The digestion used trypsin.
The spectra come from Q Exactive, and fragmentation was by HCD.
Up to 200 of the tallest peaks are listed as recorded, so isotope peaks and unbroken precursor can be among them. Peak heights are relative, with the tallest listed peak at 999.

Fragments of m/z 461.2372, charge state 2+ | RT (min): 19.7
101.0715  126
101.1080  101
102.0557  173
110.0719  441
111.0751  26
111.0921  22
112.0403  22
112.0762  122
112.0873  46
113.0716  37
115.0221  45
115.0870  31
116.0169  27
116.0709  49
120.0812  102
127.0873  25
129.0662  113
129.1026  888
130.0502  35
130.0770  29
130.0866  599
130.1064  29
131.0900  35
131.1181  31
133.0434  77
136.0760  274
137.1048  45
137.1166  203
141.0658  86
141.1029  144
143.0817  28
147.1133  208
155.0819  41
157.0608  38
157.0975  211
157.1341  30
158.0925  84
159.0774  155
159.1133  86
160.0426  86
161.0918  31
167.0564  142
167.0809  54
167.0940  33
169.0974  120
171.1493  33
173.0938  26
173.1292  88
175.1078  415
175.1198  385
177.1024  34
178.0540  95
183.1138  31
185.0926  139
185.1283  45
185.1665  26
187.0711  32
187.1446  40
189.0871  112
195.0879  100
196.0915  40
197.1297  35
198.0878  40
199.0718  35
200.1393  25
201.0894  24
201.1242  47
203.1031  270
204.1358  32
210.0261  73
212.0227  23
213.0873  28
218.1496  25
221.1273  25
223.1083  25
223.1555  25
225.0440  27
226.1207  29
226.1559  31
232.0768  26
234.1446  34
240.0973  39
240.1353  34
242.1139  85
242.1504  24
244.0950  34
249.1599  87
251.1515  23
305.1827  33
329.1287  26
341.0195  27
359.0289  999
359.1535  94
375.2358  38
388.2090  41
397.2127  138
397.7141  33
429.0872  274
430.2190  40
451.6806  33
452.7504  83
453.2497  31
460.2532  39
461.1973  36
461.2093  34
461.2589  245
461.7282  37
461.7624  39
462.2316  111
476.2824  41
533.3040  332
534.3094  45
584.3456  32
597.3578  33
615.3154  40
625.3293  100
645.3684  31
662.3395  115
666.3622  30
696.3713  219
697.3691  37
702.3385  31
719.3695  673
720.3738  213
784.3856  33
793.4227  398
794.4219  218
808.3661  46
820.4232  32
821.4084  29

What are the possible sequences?
TTGEGTSLR
Match confidence: 99%

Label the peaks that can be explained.
Imm-E at 102.0557, Imm-R-NH3 at 112.0873, y1-NH3 at 158.0925, a2 at 175.1078, y1 at 175.1198, b2-H2O at 185.0926, b2 at 203.1031, b3-H2O at 242.1139, int GEG at 244.0950, y3 at 375.2358, y4 at 476.2824, y5 at 533.3040, y5 iso1 at 534.3094, y6 at 662.3395, y7-NH3 at 702.3385, y7 at 719.3695, y7 iso1 at 720.3738, y8 at 820.4232

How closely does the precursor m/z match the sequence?
Theory gives m/z 461.2354; the error is then +3.8 ppm.

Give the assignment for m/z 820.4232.
The peak at m/z 820.4232 is assigned to y8, which represents the last 8 residues (TGEGTSLR), charge 1+.

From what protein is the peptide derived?
DNA replication licensing factor MCM6 (MCM6, Q14566, Homo sapiens), residues 379 to 387.